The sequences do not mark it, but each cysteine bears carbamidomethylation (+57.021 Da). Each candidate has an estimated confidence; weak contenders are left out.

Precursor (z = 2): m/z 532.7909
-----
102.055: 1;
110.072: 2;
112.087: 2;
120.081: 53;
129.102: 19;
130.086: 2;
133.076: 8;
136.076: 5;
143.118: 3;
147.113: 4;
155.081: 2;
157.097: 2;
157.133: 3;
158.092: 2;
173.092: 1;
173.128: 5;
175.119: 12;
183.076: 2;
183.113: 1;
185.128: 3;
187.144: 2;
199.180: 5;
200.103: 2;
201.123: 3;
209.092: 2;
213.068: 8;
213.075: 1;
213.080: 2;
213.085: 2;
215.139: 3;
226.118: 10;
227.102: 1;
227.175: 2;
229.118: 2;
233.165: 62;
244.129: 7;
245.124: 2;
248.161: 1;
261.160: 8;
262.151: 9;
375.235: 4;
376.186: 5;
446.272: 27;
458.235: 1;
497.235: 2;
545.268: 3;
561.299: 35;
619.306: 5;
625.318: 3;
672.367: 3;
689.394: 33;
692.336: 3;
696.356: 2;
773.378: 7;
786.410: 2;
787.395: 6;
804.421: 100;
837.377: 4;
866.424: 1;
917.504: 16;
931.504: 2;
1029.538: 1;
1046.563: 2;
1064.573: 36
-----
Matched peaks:
m/z 175.119: y1 +R
m/z 262.151: y2 +S
m/z 375.235: y3 +L
m/z 446.272: y4 +A
m/z 561.299: y5 +D
m/z 689.394: y6 +K
m/z 804.421: y7 +D
m/z 917.504: y8 +I
m/z 261.160: b2 +FI
m/z 376.186: b3 +D
m/z 619.306: b5 +KD
m/z 158.092: y1-NH3
m/z 245.124: y2-NH3
m/z 672.367: y6-NH3
m/z 787.395: y7-NH3
m/z 244.129: b4-NH3++
m/z 786.410: b7-NH3
m/z 233.165: a2
m/z 1064.573: parent
m/z 157.133: AL-CO internal
m/z 173.128: LS-CO internal
m/z 183.113: LS-H2O internal
m/z 185.128: AL internal
m/z 201.123: LS internal
m/z 229.118: ID internal
m/z 112.087: immonium R-NH3
m/z 120.081: immonium F
Peptide: FIDKDALSR (very high)
PTMs: none | Molecular formula: C47H77N13O15 | Theoretical neutral mass: 1063.5662 Da | Mass error: +1.0 ppm | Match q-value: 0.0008

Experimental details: The sample derives from Nicotiana benthamiana. The sample: material: leaf; extract: streptavidin-enriched biotinylated proteins; treatment: biotin labelling; method: Q Exactive HF, top7; pooled peak list. Proteins were subjected to digestion with trypsin. Peaks come from MaxQuant's processed lists, in which most multiply charged fragments are given as 1+.